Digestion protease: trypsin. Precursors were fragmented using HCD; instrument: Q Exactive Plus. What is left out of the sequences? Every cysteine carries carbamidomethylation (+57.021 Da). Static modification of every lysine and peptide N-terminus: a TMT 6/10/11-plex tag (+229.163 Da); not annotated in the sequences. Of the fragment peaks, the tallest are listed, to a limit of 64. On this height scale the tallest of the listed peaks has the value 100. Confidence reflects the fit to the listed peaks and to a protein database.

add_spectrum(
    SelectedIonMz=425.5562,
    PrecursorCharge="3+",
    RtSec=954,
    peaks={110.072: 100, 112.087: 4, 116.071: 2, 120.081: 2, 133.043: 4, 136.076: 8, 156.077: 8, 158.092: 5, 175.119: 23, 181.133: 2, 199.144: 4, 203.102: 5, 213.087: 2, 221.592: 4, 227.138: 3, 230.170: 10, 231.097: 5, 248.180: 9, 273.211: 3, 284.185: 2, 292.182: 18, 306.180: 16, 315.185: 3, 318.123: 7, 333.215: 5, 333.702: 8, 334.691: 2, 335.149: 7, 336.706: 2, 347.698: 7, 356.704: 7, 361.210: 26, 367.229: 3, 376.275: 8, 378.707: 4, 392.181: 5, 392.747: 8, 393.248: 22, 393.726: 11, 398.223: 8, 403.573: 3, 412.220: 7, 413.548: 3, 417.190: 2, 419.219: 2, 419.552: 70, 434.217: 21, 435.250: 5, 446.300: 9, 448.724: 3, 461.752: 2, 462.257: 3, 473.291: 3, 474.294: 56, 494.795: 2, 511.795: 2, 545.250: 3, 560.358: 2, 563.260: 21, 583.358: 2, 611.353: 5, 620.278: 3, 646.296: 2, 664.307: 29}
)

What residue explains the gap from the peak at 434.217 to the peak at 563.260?
The gap amounts to 129.043; the matching residue is glutamate (E) at residue mass 129.043.

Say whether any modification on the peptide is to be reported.
No, there is none to report.

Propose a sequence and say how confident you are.
MLHTEVCR
Probability: 0.99

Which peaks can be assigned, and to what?
imm(H): 110.072
imm(R-17): 112.087
imm(C(cam)): 133.043
y1-17: 158.092
y1: 175.119
internal TE-28: 203.102
internal TE-18: 213.087
whole tag: 230.170
internal TE: 231.097
b3^2+: 306.180
y2-17: 318.123
a1: 333.215
y2: 335.149
b4-18^2+: 347.698
b4^2+: 356.704
b1: 361.210
y6-18^2+: 392.181
b5-18^2+: 412.220
y3-17: 417.190
prec-18^3+: 419.552
y3: 434.217
a2: 446.300
y7-18^2+: 448.724
b6-18^2+: 461.752
b2: 474.294
y4-18: 545.250
y4: 563.260
a3: 583.358
b3: 611.353
y5-18: 646.296
y5: 664.307

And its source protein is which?
Acetyl-coenzyme A synthetase (acs, A0ABX6NI47), residues 122 to 129.

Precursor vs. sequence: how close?
The m/z calculates to 425.5564, so the error is -0.5 ppm.